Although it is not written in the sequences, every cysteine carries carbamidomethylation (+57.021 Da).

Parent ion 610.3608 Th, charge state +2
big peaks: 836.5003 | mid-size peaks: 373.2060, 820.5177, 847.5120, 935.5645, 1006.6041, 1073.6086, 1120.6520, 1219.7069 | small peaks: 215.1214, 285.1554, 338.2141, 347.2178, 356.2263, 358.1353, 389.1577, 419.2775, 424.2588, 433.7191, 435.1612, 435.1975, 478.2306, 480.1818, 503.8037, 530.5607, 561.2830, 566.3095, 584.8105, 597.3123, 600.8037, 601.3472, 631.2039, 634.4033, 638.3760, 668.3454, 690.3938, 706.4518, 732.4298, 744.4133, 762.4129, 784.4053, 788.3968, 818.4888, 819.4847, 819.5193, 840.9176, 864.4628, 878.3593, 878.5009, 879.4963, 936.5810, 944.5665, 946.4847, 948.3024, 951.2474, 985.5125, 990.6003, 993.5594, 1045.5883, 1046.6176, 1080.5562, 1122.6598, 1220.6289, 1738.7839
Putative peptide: VNAVPRPIPEK
Match confidence: 0.99
Close rivals: none
Modifications: none; Monoisotopic mass: 1218.7085 Da; Precursor error: -1.2 ppm; Backbone bonds with an ion: 7 of 10; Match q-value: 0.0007
Identified fragments:
285.1554 → b3
373.2060 → y3
424.2588 → b8++
503.8037 → y9++
566.3095 → y5-NH3
601.3472 → precursor-H2O++
690.3938 → int PRPIPE
818.4888 → y7-H2O
819.5193 → a8
836.5003 → y7
847.5120 → b8
935.5645 → y8
944.5665 → b9
1006.6041 → y9
1073.6086 → b10
1120.6520 → y10
1219.7069 → precursor

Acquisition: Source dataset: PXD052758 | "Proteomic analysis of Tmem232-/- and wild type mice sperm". Organism of origin: Mus musculus. Conditions of this sample: material: sperm from caudal epididymis; time: 8 weeks old; multiplexed genotypes: Tmem232 knockout and wild type. Enzymatic digestion was performed using trypsin. Analysis was carried out on timsTOF Pro. These are deconvoluted peaks, so an ion of higher charge, the precursor included, can appear at its 1+ m/z.